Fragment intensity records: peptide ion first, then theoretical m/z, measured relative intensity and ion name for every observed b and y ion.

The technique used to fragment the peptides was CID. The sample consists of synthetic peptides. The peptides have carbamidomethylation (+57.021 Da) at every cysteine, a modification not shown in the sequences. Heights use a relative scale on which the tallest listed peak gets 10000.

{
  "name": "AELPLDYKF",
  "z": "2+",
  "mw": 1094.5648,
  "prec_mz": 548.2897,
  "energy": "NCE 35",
  "mz_values": [166.086, 201.087, 294.181, 314.171, 391.708, 411.224, 448.250, 457.245, 465.750, 524.308, 572.271, 639.335, 685.356, 782.408, 802.398, 895.492, 930.493],
  "intensity_values": [300, 2800, 1200, 2900, 700, 100, 3899, 1100, 300, 300, 500, 900, 300, 10000, 1700, 3201, 1100],
  "label": ["y1+", "b2+", "y2+", "b3+", "y6++", "b4+", "y7++", "y3+", "b8++", "b5+", "y4+", "b6+", "y5+", "y6+", "b7+", "y7+", "b8+"]
}

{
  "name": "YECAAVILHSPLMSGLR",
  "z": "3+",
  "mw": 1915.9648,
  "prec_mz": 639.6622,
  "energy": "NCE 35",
  "mz_values": [293.113, 432.257, 453.144, 499.266, 524.181, 529.260, 555.808, 563.297, 572.776, 595.218, 612.350, 621.303, 661.884, 694.286, 697.403, 732.921, 773.434, 807.371, 812.937, 860.466, 877.458, 997.525],
  "intensity_values": [900, 200, 600, 300, 200, 200, 300, 200, 300, 200, 1100, 200, 600, 300, 1700, 2400, 700, 200, 10000, 600, 900, 200],
  "label": ["b2+", "y4+", "b3+", "y9++", "b4+", "b9++", "y10++", "y5+", "b10++", "b5+", "y11++", "b11++", "y12++", "b6+", "y13++", "y14++", "y7+", "b7+", "y15++", "y8+", "y16++", "y9+"]
}

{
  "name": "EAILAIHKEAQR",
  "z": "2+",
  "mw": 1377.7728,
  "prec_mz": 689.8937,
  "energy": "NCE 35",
  "mz_values": [201.087, 303.178, 314.171, 374.215, 374.721, 384.709, 427.255, 441.251, 476.770, 498.292, 503.257, 533.312, 589.854, 611.376, 625.372, 631.352, 748.435, 768.411, 876.530, 881.495, 952.532, 1005.573, 1065.616, 1076.610, 1178.700, 1204.668],
  "intensity_values": [300, 200, 1100, 1600, 300, 2100, 500, 600, 1700, 2000, 2800, 4099, 2700, 600, 1100, 4399, 1400, 10000, 1100, 6201, 4900, 700, 1801, 300, 100, 600],
  "label": ["b2+", "y2+", "b3+", "y3+", "b7++", "y6++", "b4+", "y7++", "y8++", "b5+", "y4+", "y9++", "y10++", "b6+", "y11++", "y5+", "b7+", "y6+", "b8+", "y7+", "y8+", "b9+", "y9+", "b10+", "y10+", "b11+"]
}

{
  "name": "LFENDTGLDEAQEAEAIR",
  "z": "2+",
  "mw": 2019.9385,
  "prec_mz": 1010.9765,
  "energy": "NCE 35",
  "mz_values": [288.203, 359.240, 390.202, 488.283, 504.245, 559.320, 619.272, 688.362, 701.844, 720.320, 759.358, 777.341, 816.421, 880.900, 887.458, 890.425, 954.435, 1016.501, 1131.528, 1134.495, 1205.532, 1244.612, 1301.633, 1333.591, 1402.681, 1462.633, 1517.708, 1533.670, 1631.751, 1662.713, 1733.750, 1760.793, 1846.834],
  "intensity_values": [100, 2100, 200, 2200, 500, 3201, 1801, 4700, 700, 1000, 300, 500, 5698, 2300, 5601, 2300, 700, 2600, 10000, 1400, 1400, 2300, 6899, 1400, 4800, 1200, 1801, 1300, 1300, 1700, 700, 300, 2100],
  "label": ["y2+", "y3+", "b3+", "y4+", "b4+", "y5+", "b5+", "y6+", "y13++", "b6+", "y14++", "b7+", "y7+", "y16++", "y8+", "b8+", "y17++", "y9+", "y10+", "b10+", "b11+", "y11+", "y12+", "b12+", "y13+", "b13+", "y14+", "b14+", "y15+", "b15+", "b16+", "y16+", "b17+"]
}

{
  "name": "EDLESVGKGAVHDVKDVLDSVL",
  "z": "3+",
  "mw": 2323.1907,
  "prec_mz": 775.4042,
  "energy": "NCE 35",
  "mz_values": [245.077, 358.161, 487.203, 546.313, 611.807, 620.333, 645.382, 669.867, 673.304, 705.385, 718.854, 730.325, 733.896, 760.409, 782.902, 797.944, 826.454, 840.415, 858.420, 875.989, 888.504, 889.950, 915.442, 919.505, 946.492, 984.026, 986.479, 987.572, 1004.005, 1040.568, 1047.521, 1085.547, 1097.055, 1098.081, 1102.599],
  "intensity_values": [257, 257, 769, 257, 1796, 1026, 1539, 6925, 1026, 769, 2052, 769, 769, 513, 769, 257, 2052, 2821, 1539, 1796, 1539, 3078, 2052, 4361, 5642, 1796, 1282, 1539, 10000, 2821, 9236, 1026, 6925, 5385, 769],
  "label": ["b2+", "b3+", "b4+", "y5+", "b12++", "y11++", "y6+", "y12++", "b6+", "y13++", "b14++", "b7+", "y14++", "y7+", "b15++", "y15++", "y16++", "b16++", "b8+", "y17++", "y8+", "b17++", "b9+", "y18++", "b18++", "y19++", "b10+", "y9+", "b19++", "y20++", "b20++", "b11+", "b21++", "y21++", "y10+"]
}

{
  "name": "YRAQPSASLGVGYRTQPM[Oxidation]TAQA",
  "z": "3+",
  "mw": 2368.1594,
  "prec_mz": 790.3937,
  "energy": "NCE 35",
  "mz_values": [565.801, 594.312, 616.320, 634.286, 703.352, 753.894, 754.880, 762.345, 774.389, 804.418, 833.914, 863.393, 868.447, 916.974, 990.491, 1031.527, 1041.015, 1076.534],
  "intensity_values": [400, 200, 200, 2300, 100, 800, 1801, 200, 100, 400, 200, 200, 10000, 100, 800, 200, 800, 3799],
  "label": ["b11++", "b12++", "b5+", "y6+", "b6+", "b14++", "y14++", "y7+", "b7+", "b15++", "y16++", "y8+", "b16++", "b17++", "b18++", "b10+", "b19++", "b20++"]
}

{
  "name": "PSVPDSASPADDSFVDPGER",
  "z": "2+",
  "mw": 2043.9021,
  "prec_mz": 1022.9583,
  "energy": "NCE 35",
  "mz_values": [458.236, 496.240, 573.263, 583.272, 652.791, 654.309, 672.331, 696.307, 731.826, 741.341, 775.342, 819.400, 832.855, 838.394, 881.382, 906.432, 909.431, 930.916, 974.432, 1136.485, 1139.485, 1207.523, 1226.517, 1304.575, 1373.586, 1391.607, 1462.645, 1472.654, 1549.677, 1587.681, 1761.756],
  "intensity_values": [10000, 400, 800, 200, 200, 200, 300, 200, 200, 800, 200, 400, 100, 200, 5498, 1400, 500, 1100, 300, 400, 800, 200, 200, 4800, 200, 1600, 400, 600, 700, 5698, 800],
  "label": ["y4+", "b5+", "y5+", "b6+", "y12++", "b7+", "y6+", "y13++", "y14++", "b8+", "y15++", "y7+", "y16++", "b9+", "y17++", "y8+", "b10+", "y18++", "y19++", "y10+", "b12+", "y11+", "b13+", "y12+", "b14+", "y13+", "y14+", "b15+", "y15+", "b16+", "y17+"]
}

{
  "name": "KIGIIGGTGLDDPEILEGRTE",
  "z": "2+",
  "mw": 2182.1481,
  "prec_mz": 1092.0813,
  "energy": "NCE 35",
  "mz_values": [462.231, 525.376, 582.397, 591.273, 639.419, 704.357, 722.352, 740.466, 797.488, 817.441, 829.897, 861.470, 886.439, 889.980, 910.572, 946.484, 968.031, 971.492, 1018.555, 1025.599, 1028.034, 1043.537, 1140.626, 1158.564, 1273.591, 1366.721, 1386.675, 1443.696, 1479.805, 1544.744, 1592.889, 1601.765, 1658.787, 1721.932, 1771.871, 1941.976],
  "intensity_values": [600, 300, 100, 400, 200, 700, 200, 300, 200, 700, 200, 200, 200, 100, 500, 300, 300, 100, 2200, 2000, 900, 10000, 6299, 1500, 500, 300, 200, 700, 400, 300, 300, 400, 1100, 300, 500, 100],
  "label": ["y4+", "b5+", "b6+", "y5+", "b7+", "y6+", "y13++", "b8+", "b9+", "y7+", "y16++", "b17++", "y17++", "b18++", "b10+", "y8+", "b19++", "y19++", "b20++", "b11+", "y20++", "y9+", "b12+", "y10+", "y11+", "b14+", "y12+", "y13+", "b15+", "y14+", "b16+", "y15+", "y16+", "b17+", "y17+", "y19+"]
}

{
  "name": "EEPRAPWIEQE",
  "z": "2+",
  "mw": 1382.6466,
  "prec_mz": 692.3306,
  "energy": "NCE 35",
  "mz_values": [259.092, 276.119, 405.162, 490.253, 512.246, 518.246, 554.775, 563.288, 583.283, 618.804, 627.809, 680.336, 704.325, 801.378, 866.416, 872.415, 979.500, 1028.516, 1108.542, 1125.569, 1236.601],
  "intensity_values": [1300, 1200, 1500, 1200, 900, 1300, 1400, 10000, 2300, 3401, 600, 1000, 300, 3401, 2200, 1500, 5298, 100, 3000, 2000, 200],
  "label": ["b2+", "y2+", "y3+", "b8++", "b4+", "y4+", "b9++", "y9++", "b5+", "b10++", "y10++", "b6+", "y5+", "y6+", "b7+", "y7+", "b8+", "y8+", "b9+", "y9+", "b10+"]
}

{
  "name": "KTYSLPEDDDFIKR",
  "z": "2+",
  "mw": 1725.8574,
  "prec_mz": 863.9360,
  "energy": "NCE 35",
  "mz_values": [563.366, 567.775, 593.329, 624.317, 667.833, 678.393, 749.365, 793.420, 799.888, 819.425, 908.447, 934.452, 1037.490, 1049.479, 1134.543, 1164.505, 1247.627, 1334.659, 1424.658, 1497.722, 1552.753, 1598.770],
  "intensity_values": [1100, 500, 1700, 200, 200, 1200, 700, 1300, 1200, 300, 500, 900, 300, 700, 10000, 700, 700, 700, 200, 400, 400, 200],
  "label": ["y4+", "y9++", "b5+", "y10++", "y11++", "y5+", "y12++", "y6+", "y13++", "b7+", "y7+", "b8+", "y8+", "b9+", "y9+", "b10+", "y10+", "y11+", "b12+", "y12+", "b13+", "y13+"]
}

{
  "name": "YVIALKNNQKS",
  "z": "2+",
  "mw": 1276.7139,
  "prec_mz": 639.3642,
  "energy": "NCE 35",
  "mz_values": [234.145, 263.139, 344.723, 359.696, 362.203, 376.223, 416.238, 447.260, 451.756, 458.766, 476.246, 508.298, 522.795, 557.833, 560.344, 586.843, 590.289, 688.439, 718.384, 802.482, 831.468, 902.505, 916.525, 1015.589, 1044.584],
  "intensity_values": [800, 4800, 200, 300, 300, 2600, 900, 5298, 1300, 300, 1000, 10000, 1000, 1200, 2300, 7100, 3799, 400, 5601, 600, 5098, 6401, 700, 4299, 4700],
  "label": ["y2+", "b2+", "b6++", "y6++", "y3+", "b3+", "y7++", "b4+", "y8++", "b8++", "y4+", "y9++", "b9++", "y10++", "b5+", "b10++", "y5+", "b6+", "y6+", "b7+", "y7+", "y8+", "b8+", "y9+", "b9+"]
}

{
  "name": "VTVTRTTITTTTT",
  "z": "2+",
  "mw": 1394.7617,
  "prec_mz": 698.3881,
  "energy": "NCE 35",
  "mz_values": [221.113, 322.161, 423.209, 487.287, 524.256, 537.811, 548.796, 557.341, 588.335, 598.330, 637.340, 638.859, 658.388, 738.388, 759.436, 839.436, 872.520, 973.568, 995.537, 1074.615, 1096.584, 1175.663, 1195.653],
  "intensity_values": [400, 600, 700, 200, 4199, 400, 200, 600, 700, 300, 700, 1300, 900, 200, 1200, 200, 10000, 3101, 200, 2200, 400, 1899, 200],
  "label": ["y2+", "y3+", "y4+", "b9++", "y5+", "b10++", "y10++", "b5+", "b11++", "y11++", "y6+", "b12++", "b6+", "y7+", "b7+", "y8+", "b8+", "b9+", "y9+", "b10+", "y10+", "b11+", "y11+"]
}